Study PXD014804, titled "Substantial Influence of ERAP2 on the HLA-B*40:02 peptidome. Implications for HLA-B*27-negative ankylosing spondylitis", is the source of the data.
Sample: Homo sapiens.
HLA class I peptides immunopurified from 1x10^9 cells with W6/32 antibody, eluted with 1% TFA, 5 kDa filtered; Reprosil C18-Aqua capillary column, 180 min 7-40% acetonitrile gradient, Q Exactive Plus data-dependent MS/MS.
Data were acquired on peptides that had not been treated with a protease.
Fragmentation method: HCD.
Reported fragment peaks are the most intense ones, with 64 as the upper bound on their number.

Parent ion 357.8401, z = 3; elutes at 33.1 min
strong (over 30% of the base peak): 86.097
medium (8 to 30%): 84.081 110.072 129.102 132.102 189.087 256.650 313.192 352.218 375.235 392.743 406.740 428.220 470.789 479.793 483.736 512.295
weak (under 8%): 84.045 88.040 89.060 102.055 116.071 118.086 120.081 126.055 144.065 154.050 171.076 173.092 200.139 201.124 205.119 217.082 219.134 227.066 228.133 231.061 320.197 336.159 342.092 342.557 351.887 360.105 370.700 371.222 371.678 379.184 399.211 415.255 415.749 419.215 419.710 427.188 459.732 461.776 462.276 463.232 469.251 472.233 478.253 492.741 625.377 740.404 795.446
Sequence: SEDDIHRSI
Confidence: almost certain
Modifications: none
Calculated monoisotopic mass: 1070.4993 Da
Intensity explained: 56%
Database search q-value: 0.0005
Measured neutral mass: 1070.498 Da
Order not shown by the fragments: none
Interpreted peaks: E-H2O immonium = 84.045, L/I immonium = 86.097, D immonium = 88.040, E immonium = 102.055, H immonium = 110.072, y1 = 132.102, a2 = 189.087, y2-H2O = 201.124, b2 = 217.082, y2 = 219.134, int(DD) = 231.061, y4++ = 256.650, y5++ = 313.192, int(EDD-H2O) = 342.092, int(EDD) = 360.105, y3 = 375.235, y7-H2O++ = 419.215, y7-NH3++ = 419.710, b7++ = 427.188, y7++ = 428.220, y8-H2O++ = 483.736, y8++ = 492.741, y4 = 512.295, y5 = 625.377, y6 = 740.404